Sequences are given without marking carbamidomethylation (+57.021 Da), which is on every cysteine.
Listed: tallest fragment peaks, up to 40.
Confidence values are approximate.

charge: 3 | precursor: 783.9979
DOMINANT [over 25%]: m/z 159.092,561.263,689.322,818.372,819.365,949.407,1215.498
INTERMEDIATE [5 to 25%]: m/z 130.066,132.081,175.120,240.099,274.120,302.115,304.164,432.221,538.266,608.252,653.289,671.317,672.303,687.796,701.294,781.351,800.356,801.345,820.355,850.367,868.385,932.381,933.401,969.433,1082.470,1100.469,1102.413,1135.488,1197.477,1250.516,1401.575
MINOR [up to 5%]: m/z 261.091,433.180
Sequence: IGETHDGASTMDWMEQEQER
How sure: very high, 99%
Precursor mass error: +3.4 ppm
Explained intensity: 87%
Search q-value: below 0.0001
Taxon: Brucella abortus
Order not shown by the fragments: I1-H5, G7-A8
Explained peaks: 175.120 y1 | 304.164 y2 | 432.221 y3 | 561.263 y4 | 689.322 y5 | 818.372 y6 | 949.407 y7 | 1135.488 y8 | 1250.516 y9 | 538.266 b5 | 653.289 b6 | 781.351 b8 | 868.385 b9 | 969.433 b10 | 1100.469 b11 | 1215.498 b12 | 608.252 b12++ | 1401.575 b13 | 701.294 b13++ | 671.317 y5-H2O | 672.303 y5-NH3 | 800.356 y6-H2O | 801.345 y6-NH3 | 932.381 y7-NH3 | 850.367 b9-H2O | 1082.470 b11-H2O | 1197.477 b12-H2O | 261.091 int ME | 274.120 int DW-CO | 302.115 int DW | 159.092 immonium W

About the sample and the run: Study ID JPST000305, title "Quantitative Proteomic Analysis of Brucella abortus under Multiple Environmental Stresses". Sample: Brucella abortus. Experimental condition: strain: 104-M; material: cells. The digestion used trypsin. Recorded on Q Exactive.